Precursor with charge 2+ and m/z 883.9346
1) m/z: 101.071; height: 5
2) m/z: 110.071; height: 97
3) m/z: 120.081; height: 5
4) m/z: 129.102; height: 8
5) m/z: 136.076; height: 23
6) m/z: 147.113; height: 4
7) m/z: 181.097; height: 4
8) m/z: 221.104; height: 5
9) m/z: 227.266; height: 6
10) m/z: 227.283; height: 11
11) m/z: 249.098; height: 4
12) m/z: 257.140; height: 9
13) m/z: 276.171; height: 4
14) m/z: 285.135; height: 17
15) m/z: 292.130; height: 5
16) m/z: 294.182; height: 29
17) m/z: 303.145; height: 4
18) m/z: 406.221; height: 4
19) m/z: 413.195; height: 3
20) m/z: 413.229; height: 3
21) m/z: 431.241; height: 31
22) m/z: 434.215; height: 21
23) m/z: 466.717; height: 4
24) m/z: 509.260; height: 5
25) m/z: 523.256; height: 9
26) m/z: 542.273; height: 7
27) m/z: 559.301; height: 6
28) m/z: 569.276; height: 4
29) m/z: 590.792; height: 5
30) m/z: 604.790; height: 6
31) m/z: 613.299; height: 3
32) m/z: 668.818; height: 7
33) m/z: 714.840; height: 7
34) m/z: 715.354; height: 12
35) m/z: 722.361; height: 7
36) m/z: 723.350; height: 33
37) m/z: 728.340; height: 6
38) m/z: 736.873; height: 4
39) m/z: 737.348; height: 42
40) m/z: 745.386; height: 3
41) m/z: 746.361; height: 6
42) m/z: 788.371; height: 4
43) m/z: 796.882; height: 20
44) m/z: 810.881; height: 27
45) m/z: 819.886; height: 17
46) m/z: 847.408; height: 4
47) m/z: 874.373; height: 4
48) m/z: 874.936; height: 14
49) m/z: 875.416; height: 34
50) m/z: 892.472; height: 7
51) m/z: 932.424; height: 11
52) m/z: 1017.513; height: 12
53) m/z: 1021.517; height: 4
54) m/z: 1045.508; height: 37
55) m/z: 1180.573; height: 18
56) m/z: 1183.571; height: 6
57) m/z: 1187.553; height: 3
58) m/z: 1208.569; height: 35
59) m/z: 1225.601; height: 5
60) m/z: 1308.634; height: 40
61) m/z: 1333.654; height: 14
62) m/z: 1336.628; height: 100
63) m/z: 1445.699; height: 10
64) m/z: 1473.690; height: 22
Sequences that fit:
#1 YNRPSQEGLYQHFK (0.99)
PTMs: none; Molecular formula: C80H115N23O23; Precursor mass error: +0.6 ppm; Explained intensity: 79%; Stretches of unproven order: Y1-N2, P4-Q6
Fragment annotation: 147.113 = y1, 294.182 = y2, 431.241 = y3, 559.301 = y4, 722.361 = y5, 892.472 = y7, 1021.517 = y8, 1333.654 = y11, 745.386 = y12++, 434.215 = b3, 746.361 = b6, 932.424 = b8, 466.717 = b8++, 1045.508 = b9, 523.256 = b9++, 1208.569 = b10, 604.790 = b10++, 1336.628 = b11, 668.818 = b11++, 1473.690 = b12, 737.348 = b12++, 810.881 = b13++, 129.102 = y1-H2O, 276.171 = y2-H2O, 413.229 = y3-H2O, 542.273 = y4-NH3, 736.873 = y12-NH3++, 728.340 = b6-H2O, 406.221 = a3, 1017.513 = a9, 1180.573 = a10, 1308.634 = a11, 1445.699 = a12, 874.936 = precursor-H2O++, 257.140 = internal HF-CO, 285.135 = internal HF, 292.130 = internal YQ, 413.195 = internal QHF, 101.071 = imm. Q, 110.071 = imm. H, 120.081 = imm. F, 136.076 = imm. Y

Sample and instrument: Protease: trypsin. Fragmented using HCD.